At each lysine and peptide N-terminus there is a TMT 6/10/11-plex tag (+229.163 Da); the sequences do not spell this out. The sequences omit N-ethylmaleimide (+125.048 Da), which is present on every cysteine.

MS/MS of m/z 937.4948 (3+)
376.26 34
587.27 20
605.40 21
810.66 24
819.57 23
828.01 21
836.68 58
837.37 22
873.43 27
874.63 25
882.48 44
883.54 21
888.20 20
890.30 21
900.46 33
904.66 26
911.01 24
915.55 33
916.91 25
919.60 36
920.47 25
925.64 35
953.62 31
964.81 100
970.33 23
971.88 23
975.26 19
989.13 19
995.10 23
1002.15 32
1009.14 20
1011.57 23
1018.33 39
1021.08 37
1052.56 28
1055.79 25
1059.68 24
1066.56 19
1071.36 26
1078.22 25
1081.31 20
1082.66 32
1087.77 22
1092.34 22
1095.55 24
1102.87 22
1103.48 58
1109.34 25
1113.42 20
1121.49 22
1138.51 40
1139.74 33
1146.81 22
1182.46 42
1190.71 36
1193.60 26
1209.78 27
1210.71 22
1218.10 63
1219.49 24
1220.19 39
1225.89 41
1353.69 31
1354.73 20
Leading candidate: ILMTSSASGIYGN[+0.9840]FGQANYSAAK (confidence 40%); alternatively ILMTSSASGIYGNFGQANYSAAK as its M+1 isotope (confidence 25%); alternatively ILMTSSASGIYGNFGQ[+0.9840]ANYSAAK (confidence 25%)
Taxon: Mus musculus
Neutral mass: 2809.463 Da
Explained peaks (best match):
376.26 y1
605.40 y4
882.48 y6
953.62 y7
1138.51 y9
975.26 y17++
1018.33 y18++
1190.71 b10
1353.69 b11
836.68 b14++
964.81 b17++
1103.48 b19++
1182.46 b21++
1218.10 b22++
915.55 b7-H2O
828.01 b14-H2O++
587.27 b3 or y4-H2O
883.54 y6 M+1
1354.73 b11 M+1

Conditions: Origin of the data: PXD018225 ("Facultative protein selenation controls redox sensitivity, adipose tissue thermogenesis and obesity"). The sample under study is from Mus musculus. Peptides were produced with trypsin as the protease. The fragmentation method was CID, and the measurements were made on LTQ Orbitrap Velos. Fragment m/z values are accurate only to about 0.5.